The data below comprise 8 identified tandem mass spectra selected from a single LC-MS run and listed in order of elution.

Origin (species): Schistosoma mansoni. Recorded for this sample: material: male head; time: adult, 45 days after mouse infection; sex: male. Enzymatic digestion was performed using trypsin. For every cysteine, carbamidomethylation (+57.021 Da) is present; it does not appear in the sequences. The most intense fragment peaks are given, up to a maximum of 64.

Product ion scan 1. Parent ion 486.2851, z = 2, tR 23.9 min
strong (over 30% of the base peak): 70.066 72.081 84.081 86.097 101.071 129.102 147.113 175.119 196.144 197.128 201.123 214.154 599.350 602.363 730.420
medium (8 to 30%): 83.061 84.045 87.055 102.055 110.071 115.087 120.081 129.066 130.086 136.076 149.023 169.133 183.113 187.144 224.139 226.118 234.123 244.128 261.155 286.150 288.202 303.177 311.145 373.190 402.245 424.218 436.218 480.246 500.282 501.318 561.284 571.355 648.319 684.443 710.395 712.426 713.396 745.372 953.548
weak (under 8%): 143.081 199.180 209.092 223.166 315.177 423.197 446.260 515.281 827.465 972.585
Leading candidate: QIQTVVQR (confidence 99%)
Annotation:
ion	m/z
Imm-V	72.08
Imm-Q-NH3	84.05
Imm-L/I	86.10
a1	101.07
y1	175.12
a2	214.15
b2-H2O	224.14
y2-NH3	286.15
y2	303.18
y3	402.25
y4	501.32
y5	602.36
y6-NH3	713.40
y6	730.42

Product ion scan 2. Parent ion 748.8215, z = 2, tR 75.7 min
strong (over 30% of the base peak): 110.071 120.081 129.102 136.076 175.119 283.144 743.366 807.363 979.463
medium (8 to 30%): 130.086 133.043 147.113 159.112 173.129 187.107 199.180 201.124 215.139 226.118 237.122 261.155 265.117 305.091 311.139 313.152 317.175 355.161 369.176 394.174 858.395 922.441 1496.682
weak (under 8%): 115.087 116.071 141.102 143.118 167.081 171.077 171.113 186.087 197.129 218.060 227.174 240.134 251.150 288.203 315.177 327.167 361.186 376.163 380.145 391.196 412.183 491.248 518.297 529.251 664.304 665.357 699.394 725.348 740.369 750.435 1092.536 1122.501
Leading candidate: FYTYDPSVSM(ox)DR (confidence 90%)
Annotation:
ion	m/z
Imm-F	120.08
Imm-Y	136.08
y1	175.12
a2	283.14
b2	311.14
int(TYD)	380.15
b3-H2O	394.17
b3	412.18
y7-CH4SO	743.37
y7	807.36
y8-CH4SO	858.40
y10-CH4SO	1122.50

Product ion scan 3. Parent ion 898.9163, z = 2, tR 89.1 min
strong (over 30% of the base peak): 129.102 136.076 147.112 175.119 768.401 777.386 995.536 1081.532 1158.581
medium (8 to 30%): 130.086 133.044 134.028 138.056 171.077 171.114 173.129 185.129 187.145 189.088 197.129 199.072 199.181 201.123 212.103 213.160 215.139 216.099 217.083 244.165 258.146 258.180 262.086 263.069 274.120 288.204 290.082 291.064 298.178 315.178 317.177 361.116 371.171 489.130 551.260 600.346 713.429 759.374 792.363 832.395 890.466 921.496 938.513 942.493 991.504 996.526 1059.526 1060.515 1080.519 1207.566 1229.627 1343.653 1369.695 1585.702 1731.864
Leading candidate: LTCEAYGGLPNEM(ox)GLR (confidence 90%)
Annotation:
ion	m/z
Imm-C(cam)	133.04
Imm-Y	136.08
y1	175.12
a2	187.15
b2-H2O	197.13
b2	215.14
y2	288.20
y7-CH4SO	768.40
y7	832.40
y10	1059.53
y12-CH4SO	1229.63

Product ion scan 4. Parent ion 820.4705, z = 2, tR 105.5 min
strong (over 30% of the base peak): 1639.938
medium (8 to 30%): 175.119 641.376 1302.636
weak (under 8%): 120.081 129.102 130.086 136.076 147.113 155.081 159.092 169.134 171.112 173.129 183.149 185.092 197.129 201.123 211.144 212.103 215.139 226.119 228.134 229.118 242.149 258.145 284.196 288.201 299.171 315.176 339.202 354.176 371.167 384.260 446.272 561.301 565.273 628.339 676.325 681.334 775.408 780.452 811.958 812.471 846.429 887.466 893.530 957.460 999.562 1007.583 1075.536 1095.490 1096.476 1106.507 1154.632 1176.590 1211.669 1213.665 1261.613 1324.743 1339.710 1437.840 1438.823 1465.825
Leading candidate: LGLQGFNIRPGQAIR (confidence 90%)
Annotation:
ion	m/z
Imm-F	120.08
b2	171.11
y1	175.12
b3	284.20
y2	288.20
y6	641.38
y7-NH3	780.45
p-NH3++	811.96
y8-NH3	893.53
b9	999.56
y9-NH3	1007.58
y10-NH3	1154.63
y11-NH3	1211.67
y12-NH3	1339.71
b14	1465.83
p	1639.94

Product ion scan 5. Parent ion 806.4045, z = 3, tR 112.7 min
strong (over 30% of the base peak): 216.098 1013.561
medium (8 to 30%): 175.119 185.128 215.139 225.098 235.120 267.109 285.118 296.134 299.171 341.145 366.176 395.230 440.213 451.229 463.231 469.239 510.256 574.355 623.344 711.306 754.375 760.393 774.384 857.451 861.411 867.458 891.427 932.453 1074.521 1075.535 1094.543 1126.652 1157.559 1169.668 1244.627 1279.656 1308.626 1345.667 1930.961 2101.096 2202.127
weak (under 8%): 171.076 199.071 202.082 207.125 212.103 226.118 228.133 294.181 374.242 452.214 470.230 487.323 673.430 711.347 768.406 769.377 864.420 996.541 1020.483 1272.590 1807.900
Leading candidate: TNTGITIIRDETMNPHIDTFK (confidence 90%)
Annotation:
ion	m/z
b2-NH3	199.07
b2	216.10
y2	294.18
int(HID)	366.18
y3	395.23
int(PHID)	463.23
b5-H2O	469.24
b5-NH3	470.23
y4	510.26
y5	623.34
int(PHIDTF)	711.35
y6	760.39
y7	857.45
y16	1930.96
y18	2101.10
y19	2202.13
Probable second peptide in the scan: ALNSTLPNEVSLNIK, charge 2, m/z 806.95; its peaks: b2 185.13, b3 299.17, y3 374.24, y4 487.32, y5 574.36, y9 1013.56, y10 1126.65

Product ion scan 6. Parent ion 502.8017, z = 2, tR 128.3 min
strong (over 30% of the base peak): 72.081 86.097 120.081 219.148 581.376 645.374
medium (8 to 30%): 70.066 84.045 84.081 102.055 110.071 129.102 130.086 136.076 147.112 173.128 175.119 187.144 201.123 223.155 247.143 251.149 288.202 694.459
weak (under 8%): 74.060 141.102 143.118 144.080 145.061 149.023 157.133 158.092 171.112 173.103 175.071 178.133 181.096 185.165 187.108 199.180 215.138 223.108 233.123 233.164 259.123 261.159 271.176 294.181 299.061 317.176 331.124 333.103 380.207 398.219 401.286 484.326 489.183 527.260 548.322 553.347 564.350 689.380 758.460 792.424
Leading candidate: FVLPM(ox)ILR (confidence 99%)
Annotation:
ion	m/z
Imm-P	70.07
Imm-V	72.08
Imm-L/I	86.10
Imm-F	120.08
y1-NH3	158.09
y1	175.12
a2	219.15
b2	247.14
y2-NH3	271.18
y2	288.20
y3	401.29
y4-CH4SO	484.33
y4	548.32
y5-CH4SO	581.38
y5	645.37
y6-CH4SO	694.46
y6	758.46

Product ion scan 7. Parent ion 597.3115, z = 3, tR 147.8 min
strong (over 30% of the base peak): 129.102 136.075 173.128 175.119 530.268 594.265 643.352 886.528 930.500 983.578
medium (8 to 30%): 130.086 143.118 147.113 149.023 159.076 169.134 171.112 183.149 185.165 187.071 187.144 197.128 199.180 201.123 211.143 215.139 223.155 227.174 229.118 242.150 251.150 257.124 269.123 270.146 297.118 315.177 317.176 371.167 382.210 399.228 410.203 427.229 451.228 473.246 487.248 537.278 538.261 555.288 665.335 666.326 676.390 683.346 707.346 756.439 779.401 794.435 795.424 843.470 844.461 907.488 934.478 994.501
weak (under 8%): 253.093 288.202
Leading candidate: QGGALQQLSSLLGQSM(ox)R (confidence 99%)
Annotation:
ion	m/z
y1	175.12
int(GAL)	242.15
y4++	269.12
b4-NH3	297.12
b5-NH3	410.20
b5	427.23
y4-CH4SO	473.25
y5-CH4SO	530.27
b6-H2O	537.28
b6-NH3	538.26
b6	555.29
y5	594.27
y6-CH4SO	643.35
b7-H2O	665.34
b7-NH3	666.33
b7	683.35
y6	707.35
y7-CH4SO	756.44
b8-NH3	779.40
y8-CH4SO	843.47
y9-CH4SO	930.50
y9	994.50

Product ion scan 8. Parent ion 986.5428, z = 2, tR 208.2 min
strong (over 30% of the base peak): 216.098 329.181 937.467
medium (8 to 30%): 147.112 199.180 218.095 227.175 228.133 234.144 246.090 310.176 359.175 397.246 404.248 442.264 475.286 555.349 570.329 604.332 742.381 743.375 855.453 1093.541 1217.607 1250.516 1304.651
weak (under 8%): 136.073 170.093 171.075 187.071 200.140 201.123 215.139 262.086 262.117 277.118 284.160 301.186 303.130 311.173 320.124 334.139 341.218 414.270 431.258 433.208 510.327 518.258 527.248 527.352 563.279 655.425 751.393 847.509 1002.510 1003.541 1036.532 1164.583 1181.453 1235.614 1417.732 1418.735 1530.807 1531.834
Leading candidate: TNLILLSTNFLGDFIYK (confidence 99%)
Annotation:
ion	m/z
y1	147.11
int(LI-CO)	199.18
int(NL-CO)	200.14
int(LS)	201.12
b2	216.10
int(LI)	227.18
int(NL)	228.13
int(NF)	262.12
a3	301.19
int(STN)	303.13
y2	310.18
b3-H2O	311.17
int(GDF)	320.12
b3	329.18
int(NLI)	341.22
a4	414.27
int(FLGD)	433.21
b4	442.26
a5	527.35
b5	555.35
y4	570.33
y6	742.38
y7	855.45
y10	1217.61
y11	1304.65
y12	1417.73
y12 13C	1418.74
y13	1530.81
b14-H2O	1531.83
Probable second peptide in the scan: NMITGTSQADCAM(ox)LIVAAGVGEFEAGISK, charge 3, m/z 986.47; its peaks: y2 234.14, b2 246.09, b3 359.18, y4 404.25, y5 475.29, y6 604.33, y7 751.39, y10 1036.53, y12 1164.58, b12 1250.52